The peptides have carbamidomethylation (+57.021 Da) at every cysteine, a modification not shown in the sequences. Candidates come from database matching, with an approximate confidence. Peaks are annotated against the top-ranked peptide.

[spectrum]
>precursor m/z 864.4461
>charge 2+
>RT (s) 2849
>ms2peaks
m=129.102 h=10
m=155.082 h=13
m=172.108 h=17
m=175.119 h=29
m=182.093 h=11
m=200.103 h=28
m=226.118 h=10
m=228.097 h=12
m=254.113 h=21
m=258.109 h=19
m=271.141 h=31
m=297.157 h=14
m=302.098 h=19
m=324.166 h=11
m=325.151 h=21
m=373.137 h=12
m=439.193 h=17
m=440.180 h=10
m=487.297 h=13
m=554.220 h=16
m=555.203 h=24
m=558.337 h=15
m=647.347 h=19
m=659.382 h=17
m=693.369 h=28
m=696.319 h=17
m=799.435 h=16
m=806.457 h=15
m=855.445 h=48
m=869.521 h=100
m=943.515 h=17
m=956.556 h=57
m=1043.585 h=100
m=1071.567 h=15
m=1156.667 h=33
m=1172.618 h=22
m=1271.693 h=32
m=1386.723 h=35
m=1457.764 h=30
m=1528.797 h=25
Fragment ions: {"175.12": "y1", "487.30": "y4", "558.34": "y5", "659.38": "y6", "869.52": "y8", "956.56": "y9", "1043.59": "y10", "1156.67": "y11", "1271.69": "y12", "1386.72": "y13", "1457.76": "y14", "1528.80": "y15", "200.10": "b2", "271.14": "b3", "182.09": "b2-H2O", "254.11": "b3-NH3", "324.17": "b4-H2O", "325.15": "b4-NH3", "439.19": "b5-H2O", "440.18": "b5-NH3", "554.22": "b6-H2O", "555.20": "b6-NH3", "172.11": "a2", "855.45": "prec-H2O²⁺", "258.11": "int. AAD", "302.10": "int. ADD", "373.14": "int. AADD"}
Candidate sequences:
- QAAADDLSSPLTAAQLR: confident
PTMs: none
Elemental formula: C72H122N22O27
Monoisotopic mass: 1726.8850 Da
Precursor error: -4.2 ppm
Share of listed intensity explained: 79%
Species: Frankia alni
Residues the ladder does not order: Q1-A2, P10-L11, A14-L16

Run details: The sample comes from Frankia alni ACN14a. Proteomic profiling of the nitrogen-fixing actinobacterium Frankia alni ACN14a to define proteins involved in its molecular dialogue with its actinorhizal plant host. Digested with trypsin. Acquisition was done on Q Exactive.